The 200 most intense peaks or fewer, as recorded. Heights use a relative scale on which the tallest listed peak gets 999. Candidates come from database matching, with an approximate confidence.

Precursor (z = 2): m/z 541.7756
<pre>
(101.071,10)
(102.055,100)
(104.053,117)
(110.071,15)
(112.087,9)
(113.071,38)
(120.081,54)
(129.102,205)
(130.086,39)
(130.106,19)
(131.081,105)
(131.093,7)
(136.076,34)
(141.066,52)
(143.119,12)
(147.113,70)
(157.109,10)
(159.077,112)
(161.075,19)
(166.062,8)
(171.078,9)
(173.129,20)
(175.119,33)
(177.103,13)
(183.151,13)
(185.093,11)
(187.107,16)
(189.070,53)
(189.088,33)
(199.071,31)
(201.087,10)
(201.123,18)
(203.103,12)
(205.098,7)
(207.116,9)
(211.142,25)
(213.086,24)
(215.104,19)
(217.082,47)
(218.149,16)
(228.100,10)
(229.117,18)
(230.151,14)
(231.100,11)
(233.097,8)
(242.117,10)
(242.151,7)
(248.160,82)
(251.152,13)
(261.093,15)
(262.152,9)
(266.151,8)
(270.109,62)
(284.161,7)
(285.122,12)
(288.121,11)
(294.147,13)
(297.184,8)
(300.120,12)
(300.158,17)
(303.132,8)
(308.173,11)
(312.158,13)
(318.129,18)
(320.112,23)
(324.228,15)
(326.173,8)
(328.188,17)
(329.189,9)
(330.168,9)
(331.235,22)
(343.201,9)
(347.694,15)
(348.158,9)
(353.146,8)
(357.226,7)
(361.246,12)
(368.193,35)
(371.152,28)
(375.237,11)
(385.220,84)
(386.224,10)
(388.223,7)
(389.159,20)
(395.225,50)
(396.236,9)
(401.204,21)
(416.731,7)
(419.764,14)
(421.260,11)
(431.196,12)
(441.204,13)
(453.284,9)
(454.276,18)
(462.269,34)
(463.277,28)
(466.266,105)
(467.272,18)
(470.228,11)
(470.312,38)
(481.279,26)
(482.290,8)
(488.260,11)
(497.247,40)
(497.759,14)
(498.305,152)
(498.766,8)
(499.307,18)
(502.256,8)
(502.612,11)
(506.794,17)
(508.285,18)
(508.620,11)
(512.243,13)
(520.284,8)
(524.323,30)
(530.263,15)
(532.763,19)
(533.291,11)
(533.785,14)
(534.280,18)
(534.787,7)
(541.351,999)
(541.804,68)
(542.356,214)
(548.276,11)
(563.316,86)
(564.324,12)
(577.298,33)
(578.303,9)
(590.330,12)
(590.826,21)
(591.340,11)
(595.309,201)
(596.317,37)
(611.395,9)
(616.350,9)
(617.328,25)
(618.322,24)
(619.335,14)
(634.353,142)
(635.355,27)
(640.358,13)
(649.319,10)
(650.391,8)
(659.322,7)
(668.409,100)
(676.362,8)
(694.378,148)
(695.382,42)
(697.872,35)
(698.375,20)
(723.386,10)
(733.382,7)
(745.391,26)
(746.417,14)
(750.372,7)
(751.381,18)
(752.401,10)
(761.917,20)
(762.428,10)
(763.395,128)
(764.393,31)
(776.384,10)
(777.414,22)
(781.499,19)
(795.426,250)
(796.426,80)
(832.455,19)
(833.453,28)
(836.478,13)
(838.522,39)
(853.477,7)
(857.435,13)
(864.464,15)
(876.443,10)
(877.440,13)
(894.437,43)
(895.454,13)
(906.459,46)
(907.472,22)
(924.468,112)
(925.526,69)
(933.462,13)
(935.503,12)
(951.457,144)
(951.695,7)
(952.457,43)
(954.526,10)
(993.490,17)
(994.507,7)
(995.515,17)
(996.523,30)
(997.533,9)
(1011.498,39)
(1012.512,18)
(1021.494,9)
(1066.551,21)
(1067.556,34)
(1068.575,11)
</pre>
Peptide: ASETVEAFTK [almost certain]
Modifications: none; Elemental formula: C47H75N11O18; Error: +6.9 ppm; Matched intensity: 33%; Backbone bonds with an ion: 9 of 9; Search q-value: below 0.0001
Interpreted peaks: imm(E) 102.055 | imm(F) 120.081 | y(1)-H2O 129.102 | y(1)-NH3 130.086 | y(1)-H2O isotope 130.106 | a(2) 131.081 | b(2)-H2O 141.066 | y(1) 147.113 | b(2) 159.077 | y(2)-H2O 230.151 | y(2) 248.160 | b(3)-H2O 270.109 | b(3) 288.121 | internal-SET-H2O 300.120 | internal-VEA 300.158 | internal-ETV-H2O 312.158 | internal-SET 318.129 | internal-ETV 330.168 | y(6) 2+ 347.694 | internal-EAF 348.158 | y(3) 395.225 | internal-TVEA 401.204 | y(4) 466.266 | y(4) isotope 467.272 | b(5)-H2O 470.228 | y(9)-H2O 2+ 497.247 | p-H2O 2+ 532.763 | y(5)-H2O 577.298 | y(5)-H2O isotope 578.303 | y(5) 595.309 | y(5) isotope 596.317 | y(6)-H2O 676.362 | y(6) 694.378 | y(6) isotope 695.382 | y(7)-H2O 777.414 | y(7) 795.426 | y(7) isotope 796.426 | y(8)-H2O 906.459 | y(8) 924.468 | y(9)-H2O 993.490 | y(9) 1011.498
Likely also present: MGMEATSLSR, 2+, precursor 541.75. Ions: y(1) 175.119 | b(2) 189.070 | y(2) 262.152 | b(3) 320.112 | y(3) 375.237 | y(4) 462.269 | y(5) 563.316 | y(6) 634.353 | y(7) 763.395 | y(8) 894.437 | y(9) 951.457

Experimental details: The study covers Cellulophaga lytica and Pseudosulfitobacter pseudonitzschiae. Experimental condition: material: cells from agar colonies; medium: RMAR agar (1.2% agar). enzyme=trypsin. Instrument: Orbitrap Exploris 480, HCD.